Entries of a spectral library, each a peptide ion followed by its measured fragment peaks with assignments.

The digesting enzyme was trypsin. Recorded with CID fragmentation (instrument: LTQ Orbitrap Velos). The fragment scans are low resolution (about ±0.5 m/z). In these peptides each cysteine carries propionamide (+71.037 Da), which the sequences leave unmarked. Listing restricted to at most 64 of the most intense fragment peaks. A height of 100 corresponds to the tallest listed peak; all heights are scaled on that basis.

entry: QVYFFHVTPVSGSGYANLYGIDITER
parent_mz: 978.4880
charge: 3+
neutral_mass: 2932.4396
Mz: [405.24, 518.20, 519.26, 633.22, 634.33, 744.55, 746.55, 750.37, 803.44, 804.44, 805.47, 821.73, 826.66, 835.69, 849.14, 862.09, 863.23, 871.20, 919.40, 928.29, 930.24, 945.99, 946.66, 947.59, 951.49, 956.45, 957.19, 960.72, 961.52, 962.55, 966.64, 967.54, 968.51, 1005.56, 1006.59, 1022.62, 1048.88, 1057.21, 1058.27, 1066.18, 1067.15, 1079.63, 1080.59, 1086.73, 1094.89, 1137.88, 1142.37, 1143.29, 1151.27, 1152.33, 1190.69, 1193.66, 1194.67, 1200.45, 1208.79, 1209.76, 1218.64, 1256.35, 1264.82, 1265.82, 1266.68, 1354.07, 1354.94, 1439.77]
int: [6, 6, 6, 34, 7, 6, 9, 5, 57, 26, 7, 9, 9, 7, 5, 10, 6, 22, 6, 17, 6, 5, 5, 6, 5, 10, 15, 18, 10, 9, 100, 37, 8, 10, 9, 12, 9, 17, 19, 35, 22, 11, 8, 5, 8, 6, 11, 7, 28, 15, 6, 20, 15, 7, 9, 9, 8, 7, 17, 15, 10, 13, 8, 7]
ann: ["y(3)", "y(4)", null, "y(5)", "y(5) 13C", null, "y(6)", null, "y(7)", null, null, null, "b(15)-H2O++", "b(15)++", null, "b(16)-H2O++", null, "b(16)++", null, "b(17)++", null, null, null, "y(18)-H2O++", null, "y(18)++", null, null, null, null, "y(8)", "y(8) 13C", null, "b(8)-NH3", null, "b(8)", null, null, null, "b(19)++", null, "y(9)", "y(9) 13C", null, "b(20)++", null, "b(21)-H2O++", null, "b(21)++", null, null, "y(10)", "y(10) 13C", null, "b(22)++", null, "b(10)", "b(23)-H2O++", "y(11)", "y(11) 13C", null, "y(24)++", null, null]
Certainty: very strong, 99%

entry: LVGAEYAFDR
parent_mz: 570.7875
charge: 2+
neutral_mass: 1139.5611
Mz: [185.10, 213.05, 276.13, 383.19, 411.19, 427.30, 437.20, 442.27, 454.24, 464.90, 468.33, 469.32, 470.40, 472.32, 486.33, 504.32, 508.35, 510.36, 521.01, 524.31, 525.34, 526.39, 527.64, 549.60, 552.45, 553.41, 554.35, 555.41, 561.22, 562.01, 562.81, 597.42, 598.35, 600.78, 614.41, 617.44, 654.41, 656.60, 670.43, 671.42, 672.42, 708.41, 710.40, 711.44, 712.55, 713.51, 714.47, 718.55, 741.51, 742.59, 748.08, 764.98, 780.54, 800.43, 801.50, 829.45, 856.43, 866.53, 867.56, 928.52, 929.51, 930.49, 943.50, 944.57]
int: [7, 5, 7, 7, 6, 4, 5, 7, 7, 11, 6, 5, 12, 7, 5, 6, 8, 7, 19, 6, 7, 7, 4, 4, 7, 14, 4, 9, 7, 100, 11, 7, 9, 6, 6, 9, 6, 4, 16, 18, 4, 20, 5, 7, 5, 7, 5, 4, 6, 7, 4, 40, 10, 20, 5, 4, 8, 13, 5, 48, 24, 4, 10, 4]
ann: [null, null, null, null, null, null, "y(3)", null, null, "y(8)++", null, null, "b(5)", null, null, null, "y(4)", null, null, null, null, null, null, null, null, null, null, null, null, "prec-H2O++", null, null, null, null, null, null, "y(5)-NH3", null, null, "y(5)", "y(5) 13C", null, null, null, null, null, null, null, null, null, null, null, null, "y(6)", "y(6) 13C", null, null, null, null, "y(8)", "y(8) 13C", null, null, null]
Certainty: very strong, 98%

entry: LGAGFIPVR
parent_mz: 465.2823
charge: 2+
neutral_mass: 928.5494
Mz: [171.14, 197.06, 242.11, 267.09, 268.20, 271.15, 299.17, 316.20, 361.20, 371.23, 372.27, 380.22, 380.86, 389.36, 401.21, 407.32, 408.58, 418.27, 419.24, 420.41, 421.50, 428.49, 429.29, 430.31, 437.23, 439.34, 442.42, 446.26, 447.30, 448.17, 453.39, 454.92, 456.14, 456.82, 458.41, 484.32, 485.31, 486.06, 489.31, 490.32, 510.32, 517.51, 523.98, 531.28, 541.32, 559.28, 560.39, 561.63, 589.66, 590.57, 612.32, 631.43, 632.41, 633.40, 634.30, 656.50, 688.44, 689.48, 755.54, 759.48, 760.53, 774.46, 816.49, 817.51]
int: [14, 6, 12, 4, 5, 6, 8, 4, 5, 100, 10, 18, 5, 6, 4, 5, 5, 21, 6, 4, 7, 4, 4, 4, 5, 6, 5, 58, 28, 7, 13, 6, 63, 17, 4, 89, 10, 5, 10, 6, 4, 4, 7, 19, 9, 66, 7, 8, 12, 6, 5, 34, 13, 9, 5, 4, 56, 9, 5, 33, 7, 4, 25, 5]
ann: ["b(2)", null, "b(3)", null, null, "a(4)", "b(4)", "y(5)++", null, "y(3)", "y(3) 13C", "y(7)++", null, null, null, null, null, "a(5)", null, null, null, null, null, null, null, null, null, "b(5)", null, null, null, null, "prec-H2O++", null, null, "y(4)", "y(4) 13C", null, null, null, null, null, null, null, "b(6)-H2O", "b(6)", "b(6) 13C", null, null, null, null, "y(5)", "y(5) 13C", null, null, "b(7)", "y(6)", "y(6) 13C", "b(8)", "y(7)", "y(7) 13C", null, "y(8)", "y(8) 13C"]
Certainty: very strong, 99%